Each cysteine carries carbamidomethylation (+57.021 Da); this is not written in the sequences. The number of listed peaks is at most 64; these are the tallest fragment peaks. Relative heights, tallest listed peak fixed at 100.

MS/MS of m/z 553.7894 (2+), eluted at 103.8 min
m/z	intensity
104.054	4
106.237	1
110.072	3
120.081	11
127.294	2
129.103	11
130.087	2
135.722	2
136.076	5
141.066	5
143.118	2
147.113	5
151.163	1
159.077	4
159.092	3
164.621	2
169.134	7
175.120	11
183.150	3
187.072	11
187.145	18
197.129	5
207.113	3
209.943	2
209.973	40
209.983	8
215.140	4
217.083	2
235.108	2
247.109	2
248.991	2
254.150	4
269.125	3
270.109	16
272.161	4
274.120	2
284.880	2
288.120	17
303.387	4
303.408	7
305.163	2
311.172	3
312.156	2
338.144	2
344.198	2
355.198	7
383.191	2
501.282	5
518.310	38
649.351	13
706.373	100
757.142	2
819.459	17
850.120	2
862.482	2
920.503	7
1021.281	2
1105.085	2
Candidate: ADTIGMPVFR
Reliability: 0.99
Not ruled out: n/a
Modified residues: none
Elemental formula: C49H79N13O14S
Share of listed intensity explained: 68%
Protein's organism: Drosophila melanogaster
Neutral mass: 1105.564 Da
Termini: one end was not made by the enzyme
Ions assigned: [(104.054, "immonium M"), (120.081, "immonium F"), (159.077, "a2"), (169.134, "int(PV-28)"), (175.120, "y1"), (187.072, "b2"), (187.145, "int(TI-28)"), (197.129, "int(PV)"), (215.140, "int(TI)"), (217.083, "int(DT)"), (254.150, "int(TIG-18)"), (270.109, "b3-18"), (272.161, "int(TIG)"), (288.120, "b3"), (305.163, "y2-17"), (344.198, "int(PVF)"), (383.191, "b4-18"), (501.282, "y4-17"), (518.310, "y4"), (649.351, "y5"), (706.373, "y6"), (819.459, "y7"), (920.503, "y8")]

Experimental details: The sample material stems from Drosophila melanogaster. Proteins were subjected to digestion with trypsin. Fragment ions were generated by HCD.